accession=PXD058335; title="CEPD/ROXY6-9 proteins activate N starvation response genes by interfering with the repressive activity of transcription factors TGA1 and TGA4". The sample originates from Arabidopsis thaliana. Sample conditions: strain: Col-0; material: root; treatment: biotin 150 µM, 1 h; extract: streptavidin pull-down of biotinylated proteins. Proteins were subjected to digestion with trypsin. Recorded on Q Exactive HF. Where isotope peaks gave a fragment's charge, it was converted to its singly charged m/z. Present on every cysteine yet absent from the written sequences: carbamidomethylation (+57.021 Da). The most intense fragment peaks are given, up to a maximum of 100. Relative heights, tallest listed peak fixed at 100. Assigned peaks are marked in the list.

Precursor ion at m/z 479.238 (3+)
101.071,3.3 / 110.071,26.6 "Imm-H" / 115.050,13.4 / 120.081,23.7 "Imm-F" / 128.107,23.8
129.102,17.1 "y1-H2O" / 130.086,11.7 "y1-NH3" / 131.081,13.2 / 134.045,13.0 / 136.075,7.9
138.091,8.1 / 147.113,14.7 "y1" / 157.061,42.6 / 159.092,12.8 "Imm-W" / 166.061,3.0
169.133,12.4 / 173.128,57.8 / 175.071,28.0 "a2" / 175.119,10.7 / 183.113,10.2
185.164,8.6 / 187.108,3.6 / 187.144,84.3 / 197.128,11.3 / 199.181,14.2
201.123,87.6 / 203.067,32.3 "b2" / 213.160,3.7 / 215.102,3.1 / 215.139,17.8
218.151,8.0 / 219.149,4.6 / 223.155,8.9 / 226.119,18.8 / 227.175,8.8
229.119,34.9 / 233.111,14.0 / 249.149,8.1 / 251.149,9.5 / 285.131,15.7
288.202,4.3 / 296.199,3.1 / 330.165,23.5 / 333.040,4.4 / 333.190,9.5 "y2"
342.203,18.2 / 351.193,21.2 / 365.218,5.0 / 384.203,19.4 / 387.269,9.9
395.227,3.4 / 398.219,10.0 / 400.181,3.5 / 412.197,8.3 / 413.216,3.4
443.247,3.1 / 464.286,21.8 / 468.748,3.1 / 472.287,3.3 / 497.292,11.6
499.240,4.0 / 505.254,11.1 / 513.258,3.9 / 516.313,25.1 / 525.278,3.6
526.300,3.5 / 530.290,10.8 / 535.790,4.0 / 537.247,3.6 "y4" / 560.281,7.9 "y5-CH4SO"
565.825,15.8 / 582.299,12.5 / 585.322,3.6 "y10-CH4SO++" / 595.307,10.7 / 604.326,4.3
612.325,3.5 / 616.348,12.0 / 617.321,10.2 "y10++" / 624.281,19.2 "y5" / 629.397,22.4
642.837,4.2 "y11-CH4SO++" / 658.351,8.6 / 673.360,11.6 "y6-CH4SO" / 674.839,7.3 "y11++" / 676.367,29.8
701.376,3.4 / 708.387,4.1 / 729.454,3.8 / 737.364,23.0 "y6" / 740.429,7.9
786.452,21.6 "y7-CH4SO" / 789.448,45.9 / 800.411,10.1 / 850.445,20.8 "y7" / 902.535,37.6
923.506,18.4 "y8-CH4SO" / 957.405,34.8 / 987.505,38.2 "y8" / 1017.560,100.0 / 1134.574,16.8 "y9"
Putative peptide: SDVFHLLSGM[Oxidation]WK
Probability: 99%
Competing matches: none in contention
Modified residues: oxidation on M10 | Molecular formula: C66H98N16O18S | Bonds covered: 10 of 11